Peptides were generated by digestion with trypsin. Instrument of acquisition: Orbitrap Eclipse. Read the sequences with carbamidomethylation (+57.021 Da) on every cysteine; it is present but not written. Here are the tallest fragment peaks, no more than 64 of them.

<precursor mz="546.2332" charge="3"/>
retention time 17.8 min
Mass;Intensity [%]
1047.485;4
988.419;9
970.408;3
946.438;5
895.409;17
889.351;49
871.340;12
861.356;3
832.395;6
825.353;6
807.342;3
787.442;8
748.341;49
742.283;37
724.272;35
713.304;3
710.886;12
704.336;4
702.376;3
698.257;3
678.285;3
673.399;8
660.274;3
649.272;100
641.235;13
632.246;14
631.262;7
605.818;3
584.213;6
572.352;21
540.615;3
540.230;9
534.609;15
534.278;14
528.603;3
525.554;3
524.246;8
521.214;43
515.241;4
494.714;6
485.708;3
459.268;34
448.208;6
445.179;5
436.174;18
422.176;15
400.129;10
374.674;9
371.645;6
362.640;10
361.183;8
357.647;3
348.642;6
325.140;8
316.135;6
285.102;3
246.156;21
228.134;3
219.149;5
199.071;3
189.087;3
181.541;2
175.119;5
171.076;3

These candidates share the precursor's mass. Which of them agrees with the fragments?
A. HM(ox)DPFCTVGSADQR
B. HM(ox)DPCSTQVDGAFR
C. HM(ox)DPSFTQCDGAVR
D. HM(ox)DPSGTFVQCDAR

D
Matching the b and y ions to the spectrum gives 3 for A, 3 for B, 4 for C and 20 for D.

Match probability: 99%
Labelled peaks:
y5: 649.272
b8: 889.351
y6: 748.341
y4: 521.214
b7: 742.283
b7-H2O: 724.272
y2: 246.156
b8-H2O++: 436.174
y7: 895.409
y5-NH3: 632.246
b6: 641.235
b8-H2O: 871.340
b3: 400.129
b7-H2O++: 362.640
b9: 988.419
p-H2O+++: 540.230
y6++: 374.674
y3: 361.183
y5++: 325.140
y5-H2O: 631.262
y5-H2O++: 316.135
b5: 584.213
y7++: 448.208
b9++: 494.714
b8-CH4SO: 825.353
b7++: 371.645
b8++: 445.179
y1: 175.119
int. VQ: 228.134
b9-H2O: 970.408
b9-H2O++: 485.708
b2: 285.102
a8: 861.356
b7-CH4SO: 678.285